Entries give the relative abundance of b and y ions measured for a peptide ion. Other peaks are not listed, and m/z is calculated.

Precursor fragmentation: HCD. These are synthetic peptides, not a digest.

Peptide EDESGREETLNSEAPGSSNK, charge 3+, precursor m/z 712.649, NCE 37
147.11|7 y1
245.08|9 b2
261.16|8 y2
295.15|25 y6++
348.19|9 y3
374.12|2 b3
435.22|8 y4
492.24|15 y5
589.29|100 y6
660.33|30 y7
674.27|2 b6
674.29|2 b12++
789.37|8 y8
803.32|2 b7
876.41|10 y9
932.36|11 b8
990.45|10 y10
1033.41|17 b9
1103.53|2 y11
1146.49|11 b10
1260.53|4 b11
1347.57|2 b12

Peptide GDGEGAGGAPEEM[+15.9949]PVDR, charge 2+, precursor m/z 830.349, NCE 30
173.06|3 b2
175.12|12 y1
230.08|6 b3
290.15|8 y2
359.12|5 b4
486.27|28 y4
487.18|7 b6
494.72|25 y8++
530.24|3 y9++
544.20|6 b7
601.22|4 b8
633.30|11 y5
672.26|12 b9
762.35|8 y6
988.44|100 y8
1059.48|13 y9
1116.50|16 y10
1173.52|41 y11
1244.56|6 y12
1301.58|13 y13

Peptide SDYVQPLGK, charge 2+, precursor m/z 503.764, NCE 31
147.11|10 y1
203.07|28 b2
204.13|29 y2
317.22|9 y3
321.20|1 y6++
366.13|33 b3
402.73|3 y7++
414.27|100 y4
465.20|5 b4
542.33|25 y5
641.40|39 y6
804.46|38 y7
919.49|5 y8

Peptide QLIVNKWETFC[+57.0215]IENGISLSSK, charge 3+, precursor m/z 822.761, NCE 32
147.11|24 y1
234.14|18 y2
242.15|52 b2
321.18|33 y3
355.23|25 b3
434.26|15 y4
521.29|59 y5
630.34|14 b10++
634.38|15 y6
691.40|29 y7
805.44|72 y8
934.48|100 y9
949.97|24 y16++
1006.99|30 y17++
1047.57|42 y10
1113.07|27 y19++
1207.60|56 y11

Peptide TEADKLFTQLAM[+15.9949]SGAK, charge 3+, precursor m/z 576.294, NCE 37
147.11|57 y1
218.15|14 y2
231.10|100 b2
275.17|20 y3
302.13|5 b3
362.20|53 y4
403.21|5 b7++
417.16|9 b4
509.24|34 y5
545.26|11 b5
580.28|69 y6
655.86|3 y12++
658.34|24 b6
693.36|62 y7
805.41|18 b7
821.42|19 y8
906.46|5 b8
922.47|27 y9
1069.53|24 y10
1182.62|13 y11

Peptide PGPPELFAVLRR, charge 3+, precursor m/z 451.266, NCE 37
155.08|42 b2
175.12|45 y1
252.13|6 b3
437.78|20 y7++
502.31|13 y8++
543.37|4 y4
550.83|100 y9++
599.36|21 y10++
614.41|10 y5
627.87|47 y11++
761.48|10 y6
874.56|5 y7
1003.60|5 y8
1100.66|13 y9